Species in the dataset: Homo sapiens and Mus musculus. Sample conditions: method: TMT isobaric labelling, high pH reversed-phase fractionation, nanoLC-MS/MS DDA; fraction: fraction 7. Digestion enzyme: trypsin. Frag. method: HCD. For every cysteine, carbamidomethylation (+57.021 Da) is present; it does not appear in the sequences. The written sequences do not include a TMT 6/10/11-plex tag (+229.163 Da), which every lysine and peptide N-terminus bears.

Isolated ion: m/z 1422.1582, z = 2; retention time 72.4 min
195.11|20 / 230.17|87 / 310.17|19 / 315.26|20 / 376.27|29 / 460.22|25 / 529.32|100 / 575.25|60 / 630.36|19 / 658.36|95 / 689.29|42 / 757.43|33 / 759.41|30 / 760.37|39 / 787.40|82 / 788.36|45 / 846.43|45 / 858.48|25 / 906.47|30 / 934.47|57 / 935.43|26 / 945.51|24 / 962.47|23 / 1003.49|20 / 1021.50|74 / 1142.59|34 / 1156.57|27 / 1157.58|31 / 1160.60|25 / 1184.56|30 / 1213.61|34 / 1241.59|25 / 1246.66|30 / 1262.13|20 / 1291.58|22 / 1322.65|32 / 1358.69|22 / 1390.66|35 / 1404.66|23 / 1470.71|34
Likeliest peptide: DDDNVFSSSLPSEPVDISTAM[+15.9949]SER (0.60); or none of these (0.40)
Measured neutral mass: 2842.302 Da
Peaks accounted for: {"230.17": "intact tag", "460.22": "b2", "575.25": "b3", "689.29": "b4", "760.37": "a5", "788.36": "b5", "846.43": "y8-CH4SO", "935.43": "b6", "1157.58": "y11-CH4SO", "1470.71": "y14-CH4SO"}
Probably co-isolated: ALDEVTSSQPPPPPPPPPPTQEAQETTPSLDEELSK, 3+, precursor 1422.40. Ions: y1 376.27, b3 529.32, b4 658.36, b5 757.43, b7 945.51, b9 1160.60